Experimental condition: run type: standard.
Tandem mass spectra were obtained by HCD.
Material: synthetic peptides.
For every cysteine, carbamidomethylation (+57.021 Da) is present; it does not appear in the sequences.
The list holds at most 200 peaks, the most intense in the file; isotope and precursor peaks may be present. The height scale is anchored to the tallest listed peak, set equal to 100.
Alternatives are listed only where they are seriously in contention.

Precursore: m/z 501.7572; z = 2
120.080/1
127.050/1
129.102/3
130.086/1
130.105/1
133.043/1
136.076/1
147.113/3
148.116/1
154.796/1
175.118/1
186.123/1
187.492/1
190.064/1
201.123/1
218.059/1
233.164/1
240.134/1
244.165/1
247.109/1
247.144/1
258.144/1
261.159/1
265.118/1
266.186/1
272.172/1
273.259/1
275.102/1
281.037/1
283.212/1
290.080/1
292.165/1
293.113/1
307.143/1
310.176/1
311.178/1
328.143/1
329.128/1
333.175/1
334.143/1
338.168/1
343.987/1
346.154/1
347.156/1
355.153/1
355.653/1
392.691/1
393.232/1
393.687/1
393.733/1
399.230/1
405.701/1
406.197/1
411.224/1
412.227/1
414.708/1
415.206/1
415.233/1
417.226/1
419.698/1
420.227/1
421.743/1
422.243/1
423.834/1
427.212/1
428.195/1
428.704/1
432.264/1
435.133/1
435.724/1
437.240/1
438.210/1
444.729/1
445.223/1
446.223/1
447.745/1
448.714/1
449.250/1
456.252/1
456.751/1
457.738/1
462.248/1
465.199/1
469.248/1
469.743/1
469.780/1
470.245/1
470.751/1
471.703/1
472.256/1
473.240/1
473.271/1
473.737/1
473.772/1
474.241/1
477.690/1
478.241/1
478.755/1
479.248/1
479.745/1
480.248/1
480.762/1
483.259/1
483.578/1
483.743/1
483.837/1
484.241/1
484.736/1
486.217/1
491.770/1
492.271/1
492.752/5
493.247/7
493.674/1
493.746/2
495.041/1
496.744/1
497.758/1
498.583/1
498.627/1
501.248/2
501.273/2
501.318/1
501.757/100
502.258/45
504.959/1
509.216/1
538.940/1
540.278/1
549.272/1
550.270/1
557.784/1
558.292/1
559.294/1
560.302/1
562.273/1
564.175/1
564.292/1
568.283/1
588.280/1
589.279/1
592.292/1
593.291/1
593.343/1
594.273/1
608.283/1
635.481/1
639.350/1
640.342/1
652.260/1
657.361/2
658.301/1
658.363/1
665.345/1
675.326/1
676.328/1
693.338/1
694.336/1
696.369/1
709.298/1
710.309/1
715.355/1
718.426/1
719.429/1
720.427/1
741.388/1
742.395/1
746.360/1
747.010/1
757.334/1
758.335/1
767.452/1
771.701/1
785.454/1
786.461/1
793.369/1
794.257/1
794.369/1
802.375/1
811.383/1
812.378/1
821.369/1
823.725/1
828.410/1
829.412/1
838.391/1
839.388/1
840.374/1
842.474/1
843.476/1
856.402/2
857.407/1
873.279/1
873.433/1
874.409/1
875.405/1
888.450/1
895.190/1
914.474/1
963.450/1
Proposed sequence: CGKVFTYK
ID confidence: very high, 99%
PTMs: only the fixed ones; Elemental formula: C46H71N11O12S; Calculated monoisotopic mass: 1001.5004 Da; Precursor error: -0.6 ppm
Fragment annotation:
120.080 imm. F
129.102 y1-H2O
130.086 y1-NH3
130.105 y1-H2O isotope
133.043 a1
136.076 imm. Y
147.113 y1
148.116 y1 isotope
186.123 internal GK
190.064 a2
218.059 b2
247.109 internal TY-H2O
247.144 internal VF
265.118 internal TY
292.165 y2-H2O
310.176 y2
311.178 y2 isotope
328.143 b3-H2O
329.128 b3-NH3
338.168 b6-H2O++
346.154 b3
347.156 b3 isotope
393.232 y6++
393.733 y6++ isotope
411.224 y3
412.227 y3 isotope
417.226 a4
419.698 b7-H2O++
421.743 y7++
422.243 y7++ isotope
427.212 b4-H2O
428.195 b4-NH3
428.704 b7++
432.264 internal GKVF
445.223 b4
446.223 b4 isotope
492.752 precursor-H2O++
493.247 precursor-NH3++
493.746 precursor-NH3++ isotope
501.757 precursor++
502.258 precursor++ isotope
540.278 y4-H2O
558.292 y4
559.294 y4 isotope
560.302 y4 2nd isotope
564.292 a5
592.292 b5
593.291 b5 isotope
639.350 y5-H2O
657.361 y5
658.363 y5 isotope
665.345 a6
675.326 b6-H2O
676.328 b6-H2O isotope
693.338 b6
694.336 b6 isotope
767.452 y6-H2O
785.454 y6
786.461 y6 isotope
828.410 a7
829.412 a7 isotope
838.391 b7-H2O
839.388 b7-H2O isotope
842.474 y7
843.476 y7 isotope
856.402 b7
857.407 b7 isotope